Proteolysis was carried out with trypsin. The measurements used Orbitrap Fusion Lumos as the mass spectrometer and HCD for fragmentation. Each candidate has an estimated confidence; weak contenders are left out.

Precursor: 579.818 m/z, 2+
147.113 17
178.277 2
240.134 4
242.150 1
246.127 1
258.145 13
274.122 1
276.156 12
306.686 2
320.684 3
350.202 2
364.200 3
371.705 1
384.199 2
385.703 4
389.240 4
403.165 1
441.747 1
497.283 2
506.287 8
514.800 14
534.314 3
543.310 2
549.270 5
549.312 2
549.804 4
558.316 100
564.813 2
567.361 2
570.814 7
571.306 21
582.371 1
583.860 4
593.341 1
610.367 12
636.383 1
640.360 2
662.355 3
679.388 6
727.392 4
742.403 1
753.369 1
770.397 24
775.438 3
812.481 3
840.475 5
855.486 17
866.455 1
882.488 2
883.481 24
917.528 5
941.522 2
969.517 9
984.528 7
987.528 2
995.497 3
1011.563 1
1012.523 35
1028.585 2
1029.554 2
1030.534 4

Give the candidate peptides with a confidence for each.
(carb)-SPRLLC(cam)IEK
Confidence: probable, 90%

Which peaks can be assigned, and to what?
147.11 y1
276.16 y2
389.24 y3
549.27 y4
662.36 y5
775.44 y6
1028.59 y8
514.80 y8++
384.20 b3
497.28 b4
610.37 b5
770.40 b6
385.70 b6++
883.48 b7
1012.52 b8
258.15 y2-H2O
1011.56 y8-NH3
506.29 y8-NH3++
593.34 b5-NH3
753.37 b6-NH3
866.46 b7-NH3
995.50 b8-NH3
582.37 a5
742.40 a6
855.49 a7
984.53 a8
570.81 precursor-H2O++
571.31 precursor-NH3++
246.13 LC(cam)-CO internal
274.12 LC(cam) internal
403.17 C(cam)IE internal
543.31 RLLC(cam) internal
640.36 PRLLC(cam) internal

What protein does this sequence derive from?
E3 ubiquitin-protein ligase ZFP91 (ZFP91, Q96JP5, Homo sapiens), residues 110 to 118.

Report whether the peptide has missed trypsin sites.
1, after R3.

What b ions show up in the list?
b3, b4, b5, b6, b7 and b8.